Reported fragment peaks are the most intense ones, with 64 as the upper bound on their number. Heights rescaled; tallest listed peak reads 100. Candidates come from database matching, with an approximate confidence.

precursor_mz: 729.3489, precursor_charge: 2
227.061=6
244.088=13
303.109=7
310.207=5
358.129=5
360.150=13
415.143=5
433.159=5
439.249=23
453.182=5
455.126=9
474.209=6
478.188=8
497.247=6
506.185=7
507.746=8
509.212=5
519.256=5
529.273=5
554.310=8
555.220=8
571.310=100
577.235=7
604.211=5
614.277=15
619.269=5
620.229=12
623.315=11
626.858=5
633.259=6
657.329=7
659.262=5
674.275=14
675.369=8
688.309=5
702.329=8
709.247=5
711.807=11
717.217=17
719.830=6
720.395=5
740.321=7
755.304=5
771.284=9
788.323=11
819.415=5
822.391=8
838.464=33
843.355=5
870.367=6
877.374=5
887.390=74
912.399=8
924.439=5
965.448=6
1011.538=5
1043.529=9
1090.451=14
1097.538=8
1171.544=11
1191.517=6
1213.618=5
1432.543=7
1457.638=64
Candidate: DQDFNPAVPLVEN
ID confidence: very high
Mods: none | Molecular formula: C64H96N16O23 | Explained intensity: 37% | Backbone bonds with an ion: 6 of 12 | Peptide ends: one end was not made by the enzyme
Matched peaks: b2 at 244.088 | b4 at 506.185 | y5 at 571.310 | b5 at 620.229 | b7-17 at 771.284 | b7 at 788.323 | y8 at 838.464 | b8-17 at 870.367 | b8 at 887.390 | b10 at 1097.538

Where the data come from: The material is from Sus scrofa domesticus. The sample: material: wound fluid from dressing; time: 24 hours post infection (day 1); extract: endogenous peptides (30 kDa filtrate). The enzyme used for digestion was trypsin. MS used: timsTOF HT.